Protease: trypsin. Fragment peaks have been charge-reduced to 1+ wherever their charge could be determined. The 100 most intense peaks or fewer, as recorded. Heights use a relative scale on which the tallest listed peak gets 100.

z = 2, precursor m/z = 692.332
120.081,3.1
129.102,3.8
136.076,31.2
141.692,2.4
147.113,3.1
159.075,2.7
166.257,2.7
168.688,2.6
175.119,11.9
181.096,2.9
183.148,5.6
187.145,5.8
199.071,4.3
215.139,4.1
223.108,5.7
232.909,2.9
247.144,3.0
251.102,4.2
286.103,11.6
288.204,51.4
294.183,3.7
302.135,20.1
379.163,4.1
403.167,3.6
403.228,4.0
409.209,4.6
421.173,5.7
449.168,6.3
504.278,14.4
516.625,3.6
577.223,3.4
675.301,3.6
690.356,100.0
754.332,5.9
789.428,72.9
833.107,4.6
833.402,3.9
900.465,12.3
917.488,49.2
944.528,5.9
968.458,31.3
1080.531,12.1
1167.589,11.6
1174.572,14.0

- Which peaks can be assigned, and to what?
  175.119 → y1 +R
288.204 → y2 +I
403.228 → y3 +D
504.278 → y4 +T
690.356 → y5 +W
789.428 → y6 +V
917.488 → y7 +Q
1080.531 → y8 +Y
1167.589 → y9 +S
900.465 → y7-NH3
199.071 → b2-H2O
286.103 → b3-H2O
449.168 → b4-H2O
577.223 → b5-H2O
223.108 → int SY-CO
251.102 → int SY
379.163 → int SYQ
136.076 → Y immonium

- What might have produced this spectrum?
  ESSYQVWTDIR [high, 99%]

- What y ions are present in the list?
  y1, y2, y3, y4, y5, y6, y7, y8 and y9.

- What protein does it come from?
  Uncharacterized protein LOC113501873 (LOC113501873, A0A7E5WE46, Trichoplusia ni), residues 321 to 331.

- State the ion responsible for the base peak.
  The m/z 690.356 peak is y5, meaning the last 5 residues (WTDIR), charge 1+.

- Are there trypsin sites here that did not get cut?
  It has none.